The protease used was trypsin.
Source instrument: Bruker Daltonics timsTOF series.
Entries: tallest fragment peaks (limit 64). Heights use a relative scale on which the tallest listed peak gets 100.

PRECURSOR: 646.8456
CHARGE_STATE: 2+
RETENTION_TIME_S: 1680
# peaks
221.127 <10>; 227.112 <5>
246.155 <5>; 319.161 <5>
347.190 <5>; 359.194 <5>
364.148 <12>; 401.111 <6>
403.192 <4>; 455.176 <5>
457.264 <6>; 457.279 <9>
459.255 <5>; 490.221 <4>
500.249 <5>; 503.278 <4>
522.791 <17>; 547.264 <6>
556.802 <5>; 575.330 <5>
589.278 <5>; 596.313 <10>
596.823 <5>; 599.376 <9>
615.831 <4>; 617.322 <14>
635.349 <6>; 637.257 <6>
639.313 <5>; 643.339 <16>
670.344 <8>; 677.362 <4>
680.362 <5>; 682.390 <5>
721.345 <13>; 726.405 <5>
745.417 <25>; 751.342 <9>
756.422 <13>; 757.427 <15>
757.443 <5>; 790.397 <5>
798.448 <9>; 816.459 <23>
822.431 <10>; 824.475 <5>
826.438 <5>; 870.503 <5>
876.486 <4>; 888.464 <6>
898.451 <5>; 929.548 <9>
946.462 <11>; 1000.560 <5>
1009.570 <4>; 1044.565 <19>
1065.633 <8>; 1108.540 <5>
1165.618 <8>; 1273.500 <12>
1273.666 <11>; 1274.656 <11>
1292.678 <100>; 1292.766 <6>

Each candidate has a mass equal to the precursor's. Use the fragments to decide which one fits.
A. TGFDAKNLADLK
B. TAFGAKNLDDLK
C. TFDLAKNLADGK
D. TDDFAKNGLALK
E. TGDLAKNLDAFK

TFDLAKNLADGK, option C. b and y ions matched in the spectrum: 1 for A, 2 for B, 11 for C, 1 for D and 2 for E.

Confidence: 99%
Peak labels: 221.127 = a2+, 319.161 = y3+, 364.148 = b3+, 503.278 = y5+, 522.791 = y10++, 596.313 = y11++, 617.322 = y6+, 745.417 = y7+, 790.397 = b7+, 798.448 = y8-H2O+, 816.459 = y8+, 929.548 = y9+, 1044.565 = y10+, 1292.678 = parent+